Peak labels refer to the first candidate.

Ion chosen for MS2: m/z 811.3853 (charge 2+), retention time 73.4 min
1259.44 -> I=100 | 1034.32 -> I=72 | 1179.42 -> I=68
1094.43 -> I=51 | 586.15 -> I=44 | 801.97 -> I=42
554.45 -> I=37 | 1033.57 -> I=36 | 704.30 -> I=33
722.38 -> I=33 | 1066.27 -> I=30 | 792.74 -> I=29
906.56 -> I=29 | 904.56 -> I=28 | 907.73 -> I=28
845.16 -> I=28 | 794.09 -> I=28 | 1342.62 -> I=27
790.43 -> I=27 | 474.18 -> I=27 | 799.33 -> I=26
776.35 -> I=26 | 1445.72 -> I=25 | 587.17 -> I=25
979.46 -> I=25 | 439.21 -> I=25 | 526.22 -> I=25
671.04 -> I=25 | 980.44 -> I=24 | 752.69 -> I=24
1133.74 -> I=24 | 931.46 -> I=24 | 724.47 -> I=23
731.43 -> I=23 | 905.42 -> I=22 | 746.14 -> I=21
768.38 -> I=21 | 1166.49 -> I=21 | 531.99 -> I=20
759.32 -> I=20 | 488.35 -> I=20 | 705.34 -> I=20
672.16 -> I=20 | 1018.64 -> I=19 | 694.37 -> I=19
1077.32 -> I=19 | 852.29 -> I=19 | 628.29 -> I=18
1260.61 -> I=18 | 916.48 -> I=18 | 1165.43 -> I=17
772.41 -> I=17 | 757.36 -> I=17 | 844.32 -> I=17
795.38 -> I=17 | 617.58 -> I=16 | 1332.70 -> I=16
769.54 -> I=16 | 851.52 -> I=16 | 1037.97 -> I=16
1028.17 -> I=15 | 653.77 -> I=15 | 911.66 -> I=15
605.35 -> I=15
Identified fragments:
m/z 772.41: y_7
m/z 1259.44: y_12
m/z 722.38: b_6
m/z 979.46: b_9 +GAE
m/z 1066.27: b_10 +S
m/z 1179.42: b_11 +I
m/z 1342.62: b_12 +Y
m/z 704.30: b_6-H2O
m/z 694.37: a_6 or y_13²⁺
m/z 801.97: precursor-H2O²⁺
m/z 1260.61: y_12 iso1
Peptide matches:
  SFKPDFGAESIYGGF (confident, 99%)
Modifications: none
Formula: C77H104N16O23
Precursor mass error: +6.2 ppm
Matched intensity: 25%
Bond coverage: 7 of 14
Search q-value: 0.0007
Source protein: Coatomer subunit beta' (COPB2, P35606)
Location: 423-437
Species: Homo sapiens
Precursor neutral mass: 1620.756 Da
Peptide ends: one end was not made by the enzyme

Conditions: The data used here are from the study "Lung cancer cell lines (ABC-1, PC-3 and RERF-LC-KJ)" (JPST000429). The sample derives from Homo sapiens. Sample conditions: strain: RERF-LC-KJ; material: cells; health: lung adenocarcinoma. The enzyme used for digestion was trypsin. Spectra were recorded on LTQ Orbitrap using CID fragmentation. Expect fragment mass errors of up to 0.5 m/z.